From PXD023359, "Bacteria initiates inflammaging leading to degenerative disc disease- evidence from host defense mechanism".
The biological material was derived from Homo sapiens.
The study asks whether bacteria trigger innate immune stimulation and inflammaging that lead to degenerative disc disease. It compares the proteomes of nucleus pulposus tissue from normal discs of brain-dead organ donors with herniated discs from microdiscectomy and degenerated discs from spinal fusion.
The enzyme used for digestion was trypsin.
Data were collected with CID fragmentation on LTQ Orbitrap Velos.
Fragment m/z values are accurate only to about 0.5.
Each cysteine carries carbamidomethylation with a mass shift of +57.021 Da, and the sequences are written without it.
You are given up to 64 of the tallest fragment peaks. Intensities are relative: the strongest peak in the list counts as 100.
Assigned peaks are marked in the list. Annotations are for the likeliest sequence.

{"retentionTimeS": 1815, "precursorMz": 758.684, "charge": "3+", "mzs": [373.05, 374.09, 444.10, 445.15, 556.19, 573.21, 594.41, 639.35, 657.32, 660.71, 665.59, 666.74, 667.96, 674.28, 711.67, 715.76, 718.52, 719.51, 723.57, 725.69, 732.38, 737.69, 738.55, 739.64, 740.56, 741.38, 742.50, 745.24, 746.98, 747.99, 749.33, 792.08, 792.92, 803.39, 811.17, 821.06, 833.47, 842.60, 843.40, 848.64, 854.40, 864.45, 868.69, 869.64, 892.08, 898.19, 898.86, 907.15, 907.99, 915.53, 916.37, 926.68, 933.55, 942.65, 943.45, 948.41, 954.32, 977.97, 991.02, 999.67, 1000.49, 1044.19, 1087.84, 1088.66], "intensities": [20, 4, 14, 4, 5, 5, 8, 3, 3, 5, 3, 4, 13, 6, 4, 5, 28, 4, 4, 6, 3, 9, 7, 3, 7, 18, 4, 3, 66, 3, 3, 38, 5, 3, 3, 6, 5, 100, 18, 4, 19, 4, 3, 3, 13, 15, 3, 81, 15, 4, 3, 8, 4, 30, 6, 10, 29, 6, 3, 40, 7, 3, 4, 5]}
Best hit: unknown
Observed mass: 2273.030 Da